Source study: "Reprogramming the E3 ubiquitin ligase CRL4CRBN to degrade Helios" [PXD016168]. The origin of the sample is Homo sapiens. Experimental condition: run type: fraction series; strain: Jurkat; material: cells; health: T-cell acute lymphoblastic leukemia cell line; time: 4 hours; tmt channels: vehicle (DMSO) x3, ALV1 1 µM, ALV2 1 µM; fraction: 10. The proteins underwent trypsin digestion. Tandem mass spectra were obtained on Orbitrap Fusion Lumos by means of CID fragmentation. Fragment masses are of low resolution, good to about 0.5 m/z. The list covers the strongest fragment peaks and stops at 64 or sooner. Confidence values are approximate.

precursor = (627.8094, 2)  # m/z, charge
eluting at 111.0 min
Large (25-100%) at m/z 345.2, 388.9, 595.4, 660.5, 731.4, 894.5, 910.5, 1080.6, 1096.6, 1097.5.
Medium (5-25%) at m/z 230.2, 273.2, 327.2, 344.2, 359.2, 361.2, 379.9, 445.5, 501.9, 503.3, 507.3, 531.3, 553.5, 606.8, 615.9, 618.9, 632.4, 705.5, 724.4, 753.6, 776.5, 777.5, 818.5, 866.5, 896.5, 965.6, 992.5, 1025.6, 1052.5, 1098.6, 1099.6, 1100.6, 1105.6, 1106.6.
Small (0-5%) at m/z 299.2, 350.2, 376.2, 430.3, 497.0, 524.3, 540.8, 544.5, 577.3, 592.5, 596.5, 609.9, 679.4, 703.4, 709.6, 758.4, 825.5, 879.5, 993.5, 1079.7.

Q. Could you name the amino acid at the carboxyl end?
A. The residue is arginine (R).

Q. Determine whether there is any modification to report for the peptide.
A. Yes, it bears a TMT 6/10/11-plex tag on the N-terminus.

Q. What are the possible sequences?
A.
  [+229.1629]-DWEAYWR (very high)

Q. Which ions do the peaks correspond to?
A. 361.2 y2 | 524.3 y3 | 595.4 y4 | 724.4 y5 | 910.5 y6 | 345.2 b1 | 531.3 b2 | 660.5 b3 | 731.4 b4 | 894.5 b5 | 1080.6 b6 | 344.2 y2-NH3 | 507.3 y3-NH3 | 577.3 y4-H2O | 503.3 a2 | 632.4 a3 | 703.4 a4 | 866.5 a5 | 618.9 parent-H2O++ | 596.5 y4 isotope

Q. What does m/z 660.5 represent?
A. m/z 660.5 is labelled b3, which refers to the first 3 residues (DWE), charge 1+.

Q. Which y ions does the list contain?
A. y2, y3, y4, y5 and y6.

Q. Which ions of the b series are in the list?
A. b1, b2, b3, b4, b5 and b6.

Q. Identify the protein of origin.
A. DnaJ homolog subfamily C member 9 (DNAJC9, Q8WXX5), residues 96 to 102.